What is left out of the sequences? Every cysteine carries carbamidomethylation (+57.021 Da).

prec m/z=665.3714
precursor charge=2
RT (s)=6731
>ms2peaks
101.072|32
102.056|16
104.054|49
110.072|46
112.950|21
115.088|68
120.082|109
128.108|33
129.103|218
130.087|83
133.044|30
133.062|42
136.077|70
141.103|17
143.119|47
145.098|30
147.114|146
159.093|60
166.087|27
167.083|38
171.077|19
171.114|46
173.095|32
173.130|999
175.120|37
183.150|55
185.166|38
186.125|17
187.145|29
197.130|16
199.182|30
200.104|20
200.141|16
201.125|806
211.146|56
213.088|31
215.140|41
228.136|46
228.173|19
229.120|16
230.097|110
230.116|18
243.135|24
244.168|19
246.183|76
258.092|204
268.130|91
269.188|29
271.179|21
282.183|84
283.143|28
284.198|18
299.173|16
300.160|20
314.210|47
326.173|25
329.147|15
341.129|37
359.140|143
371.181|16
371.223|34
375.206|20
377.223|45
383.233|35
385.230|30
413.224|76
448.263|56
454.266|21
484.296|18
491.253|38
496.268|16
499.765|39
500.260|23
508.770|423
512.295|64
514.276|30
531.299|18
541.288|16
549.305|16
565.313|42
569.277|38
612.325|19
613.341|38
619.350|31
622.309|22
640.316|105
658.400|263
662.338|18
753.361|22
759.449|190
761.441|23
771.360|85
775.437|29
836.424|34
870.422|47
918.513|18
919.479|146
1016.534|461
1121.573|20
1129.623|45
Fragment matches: 173.130 a2, 201.125 b2, 1016.534 y9, 508.770 y9++, 658.400 y6, 129.103 y1-H2O, 258.092 internal PC, 759.449 y7, 919.479 y8, 147.114 y1, 359.140 internal PCT, 230.097 internal PC-CO, 640.316 internal PCTPLA, 282.183 internal PLA, 130.087 y1-NH3, 246.183 y2, 413.224 internal PLAM, 512.295 internal PLAMV, 211.146 internal LP, 448.263 y4, 183.150 internal LP-CO, 104.054 imm M, 314.210 b3, 377.223 y3, 1129.623 y10, 565.313 y10++, 499.765 y9-H2O++, 569.277 internal PCTPL, 613.341 y11-NH3++, 341.129 internal PCT-H2O, 383.233 internal TPLA, 371.223 y7-H2O++, 133.044 imm C(cam), 500.260 y9-NH3++, 228.173 y2-H2O
Call: SILPCTPLAMVK, 0.99
Mass error: +6.5 ppm | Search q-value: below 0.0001 | Protein match: Methylenetetrahydrofolate dehydrogenase [NAD(+)] (CAALFM_C404720WA, A0A1D8PM44) | Residues: 142-153 | Neutral mass: 1328.728 Da | Order not shown by the fragments: S1-I2, P7-L8

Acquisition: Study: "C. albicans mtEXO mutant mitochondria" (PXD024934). Source organism: Candida albicans. Sample conditions: material: isolated mitochondria; extract: FASP trypsin digest. The proteins underwent trypsin digestion. These are HCD spectra acquired on LTQ Orbitrap Elite.